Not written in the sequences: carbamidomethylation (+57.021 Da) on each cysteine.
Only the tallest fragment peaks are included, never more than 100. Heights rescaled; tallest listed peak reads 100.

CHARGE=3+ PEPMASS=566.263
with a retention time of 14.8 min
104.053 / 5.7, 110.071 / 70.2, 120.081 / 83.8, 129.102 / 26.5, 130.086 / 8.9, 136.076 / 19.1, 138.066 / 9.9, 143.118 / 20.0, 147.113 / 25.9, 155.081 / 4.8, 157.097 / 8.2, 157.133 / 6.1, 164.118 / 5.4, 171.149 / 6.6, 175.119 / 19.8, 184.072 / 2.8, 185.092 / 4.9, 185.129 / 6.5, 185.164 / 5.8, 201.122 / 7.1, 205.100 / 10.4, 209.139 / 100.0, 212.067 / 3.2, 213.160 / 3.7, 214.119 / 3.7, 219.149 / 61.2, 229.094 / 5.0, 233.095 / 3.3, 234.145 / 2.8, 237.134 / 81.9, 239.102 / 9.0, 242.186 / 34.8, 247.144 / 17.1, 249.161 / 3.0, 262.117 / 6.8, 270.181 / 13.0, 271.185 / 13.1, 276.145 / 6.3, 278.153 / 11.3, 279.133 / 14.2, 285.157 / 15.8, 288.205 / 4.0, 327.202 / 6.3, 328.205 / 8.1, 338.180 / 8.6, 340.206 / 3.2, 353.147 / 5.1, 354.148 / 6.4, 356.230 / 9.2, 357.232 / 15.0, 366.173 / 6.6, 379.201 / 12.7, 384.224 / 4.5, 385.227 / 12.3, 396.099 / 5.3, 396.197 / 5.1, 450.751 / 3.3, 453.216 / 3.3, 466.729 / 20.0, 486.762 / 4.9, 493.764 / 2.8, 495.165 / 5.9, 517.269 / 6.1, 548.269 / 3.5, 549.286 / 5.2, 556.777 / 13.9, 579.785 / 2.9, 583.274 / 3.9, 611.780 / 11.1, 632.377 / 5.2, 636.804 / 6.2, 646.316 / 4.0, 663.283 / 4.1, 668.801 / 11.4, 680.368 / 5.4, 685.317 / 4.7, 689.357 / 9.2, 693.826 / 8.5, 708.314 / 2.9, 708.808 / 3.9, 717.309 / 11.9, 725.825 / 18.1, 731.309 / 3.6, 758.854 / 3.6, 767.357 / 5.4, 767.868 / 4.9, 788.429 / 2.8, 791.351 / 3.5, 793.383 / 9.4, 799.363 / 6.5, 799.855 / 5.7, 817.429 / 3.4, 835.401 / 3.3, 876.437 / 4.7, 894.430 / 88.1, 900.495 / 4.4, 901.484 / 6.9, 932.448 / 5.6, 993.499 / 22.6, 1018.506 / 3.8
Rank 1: VFNNGM[+15.9949]SNHSTITMK [firm, 99%]
Elemental formula: C70H113N21O24S2 | Calculated monoisotopic mass: 1695.7709 Da | Matched intensity: 34% | Bonds covered: 11 of 14 | Order not shown by the fragments: S7-N8, S10-I12
Ions assigned: immonium M 104.053, immonium H 110.071, immonium F 120.081, y1-H2O 129.102, y1-NH3 130.086, y1 147.113, a2 219.149, b2 247.144, y2 278.153, y3 379.201, y11-CH4SO++ 579.785, y10++ 583.274, y11++ 611.780, y12-CH4SO++ 636.804, y12++ 668.801, y6 680.368, y13-CH4SO++ 693.826, y13-NH3++ 717.309, y13++ 725.825, y14-CH4SO++ 767.357, y14++ 799.363, y7 817.429, y9 1018.506
Likely also present: HVTFENVER (2+), giving y1 175.119, b2 237.134, b3 338.180, y4 517.269, y5 646.316, y6 793.383, y7 894.430, y8 993.499

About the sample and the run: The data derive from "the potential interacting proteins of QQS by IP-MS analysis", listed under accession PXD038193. In terms of species, the sample is from Arabidopsis thaliana. Sample details: material: anthers; time: flower stage 12-15; genotype: QQS overexpression (35S:QQS-GFP); extract: anti-GFP immunoprecipitation. enzyme=trypsin. Mass spectrometer LTQ, fragmentation HCD.